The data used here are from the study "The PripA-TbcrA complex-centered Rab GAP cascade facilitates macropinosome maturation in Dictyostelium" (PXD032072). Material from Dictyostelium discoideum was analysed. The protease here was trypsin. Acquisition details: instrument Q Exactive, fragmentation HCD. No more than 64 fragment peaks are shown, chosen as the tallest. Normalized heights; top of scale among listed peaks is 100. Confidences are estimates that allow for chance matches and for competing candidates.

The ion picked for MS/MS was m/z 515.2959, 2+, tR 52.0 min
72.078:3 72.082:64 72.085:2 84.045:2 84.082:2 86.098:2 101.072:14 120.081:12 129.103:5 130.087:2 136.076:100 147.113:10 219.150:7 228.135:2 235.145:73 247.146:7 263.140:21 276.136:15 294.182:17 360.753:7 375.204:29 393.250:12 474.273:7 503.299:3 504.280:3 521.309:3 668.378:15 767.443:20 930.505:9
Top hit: VYVFQVFK
P(correct): 0.99
Modified residues: none; Explained intensity: 97%; Protein: PH domain-containing protein DDB_G0275795 (DDB_G0275795, Q1ZXL0); Organism: Dictyostelium discoideum; Stretches of unproven order: none
Peaks accounted for:
  72.08 V immonium
  84.05 Q-NH3 immonium
  84.08 K-NH3 immonium
  101.07 Q immonium
  120.08 F immonium
  129.10 y1-H2O
  130.09 y1-NH3
  136.08 Y immonium
  147.11 y1
  219.15 internal VF-CO
  228.14 internal QV
  235.15 a2
  247.15 internal VF
  263.14 b2
  276.14 internal FQ
  294.18 y2
  375.20 internal VFQ
  393.25 y3
  474.27 internal VFQV
  503.30 y4-H2O
  504.28 y4-NH3
  521.31 y4
  668.38 y5
  767.44 y6
  930.51 y7